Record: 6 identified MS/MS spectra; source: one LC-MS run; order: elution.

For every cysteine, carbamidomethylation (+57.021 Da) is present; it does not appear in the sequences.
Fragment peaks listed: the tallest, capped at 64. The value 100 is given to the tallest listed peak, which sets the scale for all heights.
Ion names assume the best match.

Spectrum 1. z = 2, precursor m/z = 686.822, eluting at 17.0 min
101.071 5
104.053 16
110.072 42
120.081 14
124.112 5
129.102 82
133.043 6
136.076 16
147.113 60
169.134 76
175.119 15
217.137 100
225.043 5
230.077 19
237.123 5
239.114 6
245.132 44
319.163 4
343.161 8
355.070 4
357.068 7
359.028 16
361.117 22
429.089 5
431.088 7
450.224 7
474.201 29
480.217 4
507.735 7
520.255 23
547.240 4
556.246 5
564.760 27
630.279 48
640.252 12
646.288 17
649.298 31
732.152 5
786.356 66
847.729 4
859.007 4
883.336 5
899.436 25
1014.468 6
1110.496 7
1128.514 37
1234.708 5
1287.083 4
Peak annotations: imm(M) = 104.053; imm(H) = 110.072; y(1)-H2O = 129.102; imm(C(cam)) = 133.043; y(1) = 147.113; a(2) = 217.137; int(ND) = 230.077; b(2) = 245.132; int(NDI) = 343.161; int(MND) = 361.117; y(7)++ = 450.224; b(4) = 474.201; int(NDIH) = 480.217; y(8)++ = 507.735; y(4) = 520.255; y(9)-NH3++ = 556.246; y(9)++ = 564.760; y(10)++ = 630.279; y(5) = 649.298; y(6) = 786.356; y(7) = 899.436; y(8) = 1014.468; y(9)-H2O = 1110.496; y(9) = 1128.514
Best match: IMNDIHENCVK, very high, 99%
Modifications: only the fixed ones; Bonds covered: 8 of 10

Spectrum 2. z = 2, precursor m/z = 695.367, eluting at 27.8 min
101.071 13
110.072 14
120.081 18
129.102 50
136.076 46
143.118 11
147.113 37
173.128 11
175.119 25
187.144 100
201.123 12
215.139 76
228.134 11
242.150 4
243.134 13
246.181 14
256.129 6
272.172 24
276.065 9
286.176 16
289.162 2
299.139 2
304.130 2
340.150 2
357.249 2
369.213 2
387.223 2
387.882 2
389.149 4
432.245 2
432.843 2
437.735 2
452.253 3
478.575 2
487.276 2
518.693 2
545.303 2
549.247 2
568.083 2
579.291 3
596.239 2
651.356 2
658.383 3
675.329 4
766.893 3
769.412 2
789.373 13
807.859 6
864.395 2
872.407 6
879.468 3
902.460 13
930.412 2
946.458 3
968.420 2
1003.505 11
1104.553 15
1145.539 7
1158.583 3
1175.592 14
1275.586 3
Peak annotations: y(1)-H2O = 129.102; y(1) = 147.113; a(2) = 187.144; b(2) = 215.139; int(LN) = 228.134; y(2) = 246.181; b(3) = 286.176; b(4)-H2O = 369.213; b(4) = 387.223; y(4) = 432.245; y(11)-H2O++ = 579.291; y(6) = 675.329; y(7) = 789.373; y(8) = 902.460; y(9) = 1003.505; y(10) = 1104.553; y(11) = 1175.592
Best match: TLATTLNNEADVK, very high, 99%
Modifications: none; Bonds covered: 9 of 12

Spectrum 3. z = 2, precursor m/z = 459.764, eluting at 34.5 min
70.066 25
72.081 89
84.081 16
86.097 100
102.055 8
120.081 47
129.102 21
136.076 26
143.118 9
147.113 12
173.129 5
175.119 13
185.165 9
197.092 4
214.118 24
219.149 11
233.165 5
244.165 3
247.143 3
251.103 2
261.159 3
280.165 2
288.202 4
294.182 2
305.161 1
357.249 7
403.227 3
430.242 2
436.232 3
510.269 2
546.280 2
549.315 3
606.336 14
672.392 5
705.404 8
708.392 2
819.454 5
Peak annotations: imm(V) = 72.081; imm(L/I) = 86.097; imm(F) = 120.081; y(1) = 175.119; b(2)-NH3 = 197.092; b(2) = 214.118; y(2)-NH3 = 305.161; y(3) = 436.232; y(4) = 549.315; y(5) = 606.336; y(6) = 705.404; y(7) = 819.454
Best match: VNVGLNFR, very high, 99%
Modifications: none; Bonds covered: 6 of 7

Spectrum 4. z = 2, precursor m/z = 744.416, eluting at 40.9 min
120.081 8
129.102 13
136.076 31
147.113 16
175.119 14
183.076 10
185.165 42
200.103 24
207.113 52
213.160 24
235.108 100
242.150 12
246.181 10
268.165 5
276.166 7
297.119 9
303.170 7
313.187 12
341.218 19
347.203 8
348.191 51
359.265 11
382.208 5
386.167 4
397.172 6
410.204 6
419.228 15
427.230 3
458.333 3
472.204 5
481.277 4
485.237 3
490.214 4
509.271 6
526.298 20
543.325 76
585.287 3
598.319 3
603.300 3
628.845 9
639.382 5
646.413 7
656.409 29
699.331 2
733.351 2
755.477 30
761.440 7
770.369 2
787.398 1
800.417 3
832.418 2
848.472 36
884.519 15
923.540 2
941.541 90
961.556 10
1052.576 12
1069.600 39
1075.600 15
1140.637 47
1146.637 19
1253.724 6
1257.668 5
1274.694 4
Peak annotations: imm(Y) = 136.076; y(1) = 175.119; int(AQ) = 200.103; a(2) = 207.113; b(2) = 235.108; int(PVA) = 268.165; y(2) = 276.166; int(IAQ) = 313.187; y(3) = 347.203; b(3) = 348.191; int(AQGE) = 386.167; b(4) = 419.228; y(5)-NH3 = 526.298; y(5) = 543.325; y(6)-NH3 = 639.382; y(6) = 656.409; b(7) = 733.351; y(7) = 755.477; b(8) = 832.418; y(8) = 884.519; y(9) = 941.541; y(10)-NH3 = 1052.576; y(10) = 1069.600; y(11) = 1140.637; y(12) = 1253.724
Best match: AYIAQGEVIPVATR, very high, 99%
Modifications: none; Bonds covered: 11 of 13
Looks chimeric with: VLQANISDTSVIVK/2 at m/z 743.93, with y(1) = 147.113; b(2) = 213.160; y(2) = 246.181; b(3) = 341.218; y(3) = 359.265; y(4) = 458.333; y(6) = 646.413; y(7) = 761.440; y(8) = 848.472; y(9) = 961.556; y(10) = 1075.600; y(11) = 1146.637; y(12) = 1274.694

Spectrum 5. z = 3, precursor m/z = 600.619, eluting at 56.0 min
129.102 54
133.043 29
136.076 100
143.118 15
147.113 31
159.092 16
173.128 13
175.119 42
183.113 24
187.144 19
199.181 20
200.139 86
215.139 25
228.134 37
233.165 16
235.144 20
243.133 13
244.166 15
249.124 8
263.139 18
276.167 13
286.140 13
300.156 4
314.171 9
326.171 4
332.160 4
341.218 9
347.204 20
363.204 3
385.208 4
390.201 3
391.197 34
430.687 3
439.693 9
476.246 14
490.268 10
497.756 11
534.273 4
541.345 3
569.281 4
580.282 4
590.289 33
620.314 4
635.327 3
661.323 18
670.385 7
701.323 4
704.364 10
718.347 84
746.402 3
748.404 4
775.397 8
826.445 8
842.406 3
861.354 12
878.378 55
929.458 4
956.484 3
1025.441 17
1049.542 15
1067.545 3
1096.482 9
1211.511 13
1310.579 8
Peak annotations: imm(C(cam)) = 133.043; imm(Y) = 136.076; y(1) = 175.119; a(2) = 200.139; b(2) = 228.134; int(YV-CO) = 235.144; int(YV) = 263.139; y(2) = 276.167; int(VDA) = 286.140; int(VVD) = 314.171; y(3) = 347.204; a(3) = 363.204; int(VVDA) = 385.208; b(3) = 391.197; y(8)-H2O++ = 430.687; y(8)++ = 439.693; y(4) = 476.246; b(4) = 490.268; y(5) = 590.289; y(6) = 661.323; y(7)-NH3 = 701.323; b(6) = 704.364; y(7) = 718.347; b(7) = 775.397; y(8)-NH3 = 861.354; y(8) = 878.378; y(9) = 1025.441; y(10) = 1096.482; y(11) = 1211.511; y(12) = 1310.579
Best match: NLYVVDAFCGANEATR, very high, 99%
Modifications: only the fixed ones; Bonds covered: 14 of 15

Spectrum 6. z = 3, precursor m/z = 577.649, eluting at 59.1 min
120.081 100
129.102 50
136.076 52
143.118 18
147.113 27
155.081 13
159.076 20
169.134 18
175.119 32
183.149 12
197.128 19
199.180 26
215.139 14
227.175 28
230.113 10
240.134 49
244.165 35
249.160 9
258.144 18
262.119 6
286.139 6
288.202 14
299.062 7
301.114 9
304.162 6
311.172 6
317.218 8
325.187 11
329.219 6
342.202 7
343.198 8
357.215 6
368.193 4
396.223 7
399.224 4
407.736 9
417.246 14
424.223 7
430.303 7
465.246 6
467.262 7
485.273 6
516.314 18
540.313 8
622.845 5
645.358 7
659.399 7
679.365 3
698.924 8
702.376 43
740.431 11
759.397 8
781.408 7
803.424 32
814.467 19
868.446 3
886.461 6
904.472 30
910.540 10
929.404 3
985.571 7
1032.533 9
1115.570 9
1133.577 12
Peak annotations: b(2) = 159.076; y(1) = 175.119; b(3)-H2O = 240.134; b(3) = 258.144; int(GEV) = 286.139; y(2) = 304.162; int(ITQ-H2O) = 325.187; a(4) = 329.219; int(EVL) = 342.202; int(ITQ) = 343.198; b(4) = 357.215; b(5)-H2O = 396.223; int(GEVL) = 399.224; y(3) = 417.246; b(6)-H2O = 467.262; b(6) = 485.273; y(4) = 516.314; y(5) = 645.358; y(6) = 702.376; y(7) = 803.424; y(8)-H2O = 886.461; y(8) = 904.472; y(9) = 1032.533; y(10)-H2O = 1115.570; y(10) = 1133.577
Best match: ASVVGAITQTTGEVLER, very high, 99%
Modifications: none; Bonds covered: 14 of 16

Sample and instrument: Protein cleavage by trypsin. Instrument = Q Exactive HF.